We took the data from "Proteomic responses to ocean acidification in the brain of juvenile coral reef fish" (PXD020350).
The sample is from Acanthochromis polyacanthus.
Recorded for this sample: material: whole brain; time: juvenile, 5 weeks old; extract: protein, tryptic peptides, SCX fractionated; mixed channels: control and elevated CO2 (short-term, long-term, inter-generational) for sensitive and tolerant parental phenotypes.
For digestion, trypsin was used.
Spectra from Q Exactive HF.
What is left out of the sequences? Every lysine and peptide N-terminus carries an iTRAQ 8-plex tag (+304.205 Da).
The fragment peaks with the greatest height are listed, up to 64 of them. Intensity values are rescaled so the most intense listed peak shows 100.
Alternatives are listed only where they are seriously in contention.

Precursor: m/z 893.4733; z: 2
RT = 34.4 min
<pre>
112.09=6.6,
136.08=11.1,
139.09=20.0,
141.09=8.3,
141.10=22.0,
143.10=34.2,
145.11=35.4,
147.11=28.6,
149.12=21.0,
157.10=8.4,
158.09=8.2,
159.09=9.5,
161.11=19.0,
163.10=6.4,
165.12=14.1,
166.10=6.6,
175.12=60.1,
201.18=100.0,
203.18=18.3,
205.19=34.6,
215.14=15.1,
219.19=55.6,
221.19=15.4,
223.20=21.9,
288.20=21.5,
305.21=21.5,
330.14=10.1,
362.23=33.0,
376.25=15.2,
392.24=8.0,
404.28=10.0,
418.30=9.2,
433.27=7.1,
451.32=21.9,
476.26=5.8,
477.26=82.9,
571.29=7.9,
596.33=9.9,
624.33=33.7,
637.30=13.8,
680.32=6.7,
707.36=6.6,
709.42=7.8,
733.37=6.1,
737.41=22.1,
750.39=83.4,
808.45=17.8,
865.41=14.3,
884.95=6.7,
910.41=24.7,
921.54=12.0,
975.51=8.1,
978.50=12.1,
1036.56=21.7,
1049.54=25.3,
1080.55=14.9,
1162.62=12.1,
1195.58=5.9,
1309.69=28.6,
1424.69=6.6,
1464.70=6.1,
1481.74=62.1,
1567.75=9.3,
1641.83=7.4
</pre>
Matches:
1. GDFIALDLGGSNFR, secure
Modifications: only the fixed ones
Molecular formula: C73[13C]7H124N21[15N]O24
Calculated monoisotopic mass: 1784.9364 Da
Intensity explained: 40%
Backbone bonds with an ion: 9 of 13
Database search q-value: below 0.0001
Peak assignments: R-NH3 immonium at 112.09; y1-NH3 at 158.09; y1 at 175.12; tag ion at 305.21; b1 at 362.23; b2 at 477.26; a3 at 596.33; b3 at 624.33; y6 at 637.30; a4 at 709.42; y7-NH3 at 733.37; b4 at 737.41; y7 at 750.39; b5 at 808.45; y8 at 865.41; b6 at 921.54; y9 at 978.50; b7 at 1036.56; y10 at 1049.54; y11 at 1162.62; y12 at 1309.69